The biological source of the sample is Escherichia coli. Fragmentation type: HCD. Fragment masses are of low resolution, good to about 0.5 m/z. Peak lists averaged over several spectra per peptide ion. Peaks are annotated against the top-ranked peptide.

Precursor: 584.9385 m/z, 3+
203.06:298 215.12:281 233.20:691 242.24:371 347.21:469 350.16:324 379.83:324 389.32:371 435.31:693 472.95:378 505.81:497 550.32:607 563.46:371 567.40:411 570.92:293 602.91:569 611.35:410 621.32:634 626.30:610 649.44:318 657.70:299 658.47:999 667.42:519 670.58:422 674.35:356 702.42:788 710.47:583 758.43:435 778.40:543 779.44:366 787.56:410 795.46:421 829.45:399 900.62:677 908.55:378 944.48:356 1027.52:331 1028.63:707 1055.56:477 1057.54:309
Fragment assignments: 203.06 is b2; 350.16 is b3; 379.83 is y6(2+); 435.31 is y3; 472.95 is y8(2+); 550.32 is y4; 602.91 is y10(2+); 621.32 is y5; 657.70 is y11-H2O(2+); 702.42 is y12(2+); 758.43 is y6; 829.45 is y7; 944.48 is y8; 1057.54 is y9
First choice: SDFAQM(ox)LDAHAN(deam)FLR
Chance of being right: 0.99
Could also be: none close
Theoretical neutral mass: 1751.7937 Da | Intensity explained: 34% | Source protein: Peptidoglycan-associated lipoprotein (pal, P0A912) | Position in protein: 82-96 | Species: Escherichia coli | Order taken from the database: S1-D2, A4-Q5, F13-R15